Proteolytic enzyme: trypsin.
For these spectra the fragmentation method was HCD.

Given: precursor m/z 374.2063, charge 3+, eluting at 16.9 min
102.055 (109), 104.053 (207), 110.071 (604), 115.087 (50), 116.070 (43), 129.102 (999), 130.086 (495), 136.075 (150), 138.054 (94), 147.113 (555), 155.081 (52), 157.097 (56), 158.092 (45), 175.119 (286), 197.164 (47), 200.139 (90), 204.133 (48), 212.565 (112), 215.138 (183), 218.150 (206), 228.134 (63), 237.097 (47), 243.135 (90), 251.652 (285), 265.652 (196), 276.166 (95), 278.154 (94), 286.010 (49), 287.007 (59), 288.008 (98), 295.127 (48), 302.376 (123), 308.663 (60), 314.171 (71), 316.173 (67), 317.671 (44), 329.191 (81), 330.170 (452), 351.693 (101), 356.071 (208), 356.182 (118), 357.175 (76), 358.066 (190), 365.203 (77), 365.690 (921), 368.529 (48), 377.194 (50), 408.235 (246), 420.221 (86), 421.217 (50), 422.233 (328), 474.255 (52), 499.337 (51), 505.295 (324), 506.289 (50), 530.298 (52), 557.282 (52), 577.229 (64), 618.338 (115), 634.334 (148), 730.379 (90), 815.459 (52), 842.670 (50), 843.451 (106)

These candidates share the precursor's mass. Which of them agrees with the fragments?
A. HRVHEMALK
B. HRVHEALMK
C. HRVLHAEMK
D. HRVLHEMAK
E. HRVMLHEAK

It is B, HRVHEALMK. Matched b and y ions per candidate: 4 for A, 9 for B, 4 for C, 2 for D and 2 for E.

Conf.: almost certain, 98%
Interpreted peaks: {"Imm-E": 102.055, "Imm-M": 104.053, "Imm-H": 110.071, "y1-H2O": 129.102, "y1-NH3": 130.086, "y1": 147.113, "b4 2+": 265.652, "y2": 278.154, "int(EAL)": 314.171, "int(ALM)": 316.173, "b5 2+": 330.170, "y6-NH3 2+": 356.182, "b6-NH3 2+": 357.175, "b6 2+": 365.690, "precursor-NH3 3+": 368.529, "b7 2+": 422.233, "b4": 530.298, "b6": 730.379, "a7": 815.459, "b7": 843.451}